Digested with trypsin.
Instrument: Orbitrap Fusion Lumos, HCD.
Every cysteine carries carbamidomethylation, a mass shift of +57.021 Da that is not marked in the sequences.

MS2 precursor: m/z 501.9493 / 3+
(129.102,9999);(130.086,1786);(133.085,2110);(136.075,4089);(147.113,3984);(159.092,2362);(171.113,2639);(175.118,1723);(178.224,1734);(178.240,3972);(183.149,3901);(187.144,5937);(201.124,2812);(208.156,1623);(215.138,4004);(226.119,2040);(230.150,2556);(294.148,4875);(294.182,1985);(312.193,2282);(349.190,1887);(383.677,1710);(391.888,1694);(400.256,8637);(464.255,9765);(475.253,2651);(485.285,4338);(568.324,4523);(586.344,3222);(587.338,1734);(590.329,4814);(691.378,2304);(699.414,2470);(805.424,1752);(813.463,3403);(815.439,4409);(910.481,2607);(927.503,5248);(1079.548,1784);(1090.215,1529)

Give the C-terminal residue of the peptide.
Lysine [K].

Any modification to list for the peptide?
Yes, namely oxidation on M12.

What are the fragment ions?
y1: 147.113
y2: 294.148
y4: 464.255
y6: 691.378
y7: 805.424
b4: 485.285
b5: 586.344
b6: 699.414
b7: 813.463
b8: 927.503
y1-18: 129.102
y1-17: 130.086
y2-64: 230.150
y4-64: 400.256
b5-18: 568.324
b8-17: 910.481
W immonium: 159.092

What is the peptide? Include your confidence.
KGWLTINNIGIM(ox)K (confident)

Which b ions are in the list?
b4, b5, b6, b7 and b8.